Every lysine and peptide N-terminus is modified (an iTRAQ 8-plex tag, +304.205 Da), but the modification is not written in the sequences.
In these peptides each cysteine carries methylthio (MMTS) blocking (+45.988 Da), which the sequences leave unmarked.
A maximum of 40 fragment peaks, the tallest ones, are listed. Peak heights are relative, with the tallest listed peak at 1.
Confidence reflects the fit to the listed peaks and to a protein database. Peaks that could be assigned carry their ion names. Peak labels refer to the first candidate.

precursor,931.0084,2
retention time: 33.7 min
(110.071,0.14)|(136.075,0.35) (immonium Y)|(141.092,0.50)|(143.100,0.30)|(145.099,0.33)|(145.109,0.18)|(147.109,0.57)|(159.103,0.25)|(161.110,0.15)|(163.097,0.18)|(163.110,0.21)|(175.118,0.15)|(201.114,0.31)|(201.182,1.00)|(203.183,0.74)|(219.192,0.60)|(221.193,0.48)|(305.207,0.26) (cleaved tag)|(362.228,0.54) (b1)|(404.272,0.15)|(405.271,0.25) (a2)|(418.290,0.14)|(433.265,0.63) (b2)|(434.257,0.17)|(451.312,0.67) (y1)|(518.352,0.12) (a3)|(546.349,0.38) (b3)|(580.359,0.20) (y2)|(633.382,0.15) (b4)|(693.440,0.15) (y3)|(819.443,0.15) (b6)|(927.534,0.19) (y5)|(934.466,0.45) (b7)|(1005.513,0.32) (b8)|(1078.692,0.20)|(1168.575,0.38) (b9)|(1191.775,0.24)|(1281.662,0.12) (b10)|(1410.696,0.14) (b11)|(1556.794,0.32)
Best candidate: GALSGEDAYIEK (confidence 99%)
Modifications: only the fixed ones; Formula: C68[13C]14H133N19[15N]2O27; Theoretical neutral mass: 1860.0090 Da; Cleavages seen: 10 of 11; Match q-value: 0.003; Organism: Trichinella pseudospiralis; Residues the ladder does not order: G5-E6

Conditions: The sample derives from Trichinella pseudospiralis. Experimental condition: material: excretory-secretory products of muscle larvae; time: muscle larva stage; isolates mixed: USA, Australia, Russia (2 channels each). Proteolysis: trypsin. Data acquired on Q Exactive.